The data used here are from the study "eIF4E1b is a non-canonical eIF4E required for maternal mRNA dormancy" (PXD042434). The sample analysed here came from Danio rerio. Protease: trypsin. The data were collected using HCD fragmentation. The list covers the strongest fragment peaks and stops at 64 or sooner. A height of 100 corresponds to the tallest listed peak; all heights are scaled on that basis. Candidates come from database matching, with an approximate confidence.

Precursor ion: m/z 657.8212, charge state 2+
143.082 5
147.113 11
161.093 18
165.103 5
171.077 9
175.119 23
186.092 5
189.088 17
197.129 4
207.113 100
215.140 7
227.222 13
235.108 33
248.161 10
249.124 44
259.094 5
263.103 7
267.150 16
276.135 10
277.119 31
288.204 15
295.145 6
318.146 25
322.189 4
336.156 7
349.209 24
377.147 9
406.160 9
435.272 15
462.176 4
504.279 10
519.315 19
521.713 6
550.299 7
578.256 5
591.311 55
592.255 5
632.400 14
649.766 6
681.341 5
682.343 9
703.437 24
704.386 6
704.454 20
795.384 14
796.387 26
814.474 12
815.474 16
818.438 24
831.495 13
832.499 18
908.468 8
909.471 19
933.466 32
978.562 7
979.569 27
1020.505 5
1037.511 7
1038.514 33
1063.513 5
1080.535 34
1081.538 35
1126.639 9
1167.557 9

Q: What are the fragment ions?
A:
mz,ion
175.119,y1 +R
288.204,y2 +L
504.279,y4 +SE
591.311,y5 +S
818.438,y7 +NI
933.466,y8 +D
1080.535,y9 +F
235.108,b2 +SF
1063.513,y9-NH3
207.113,a2
377.147,int(FDN)
1081.538,y9 iso1

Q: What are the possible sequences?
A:
1. SFFDNISSELR (prob. 0.99)
Apparently also in the isolation window: TSFFQALGITTK, 2+, precursor 657.36. Ions: y1 147.113, b2 189.088, y2 248.161, b3 336.156, y3 349.209, y5 519.315, y6 632.400, y7 703.437, y8 831.495, y9 978.562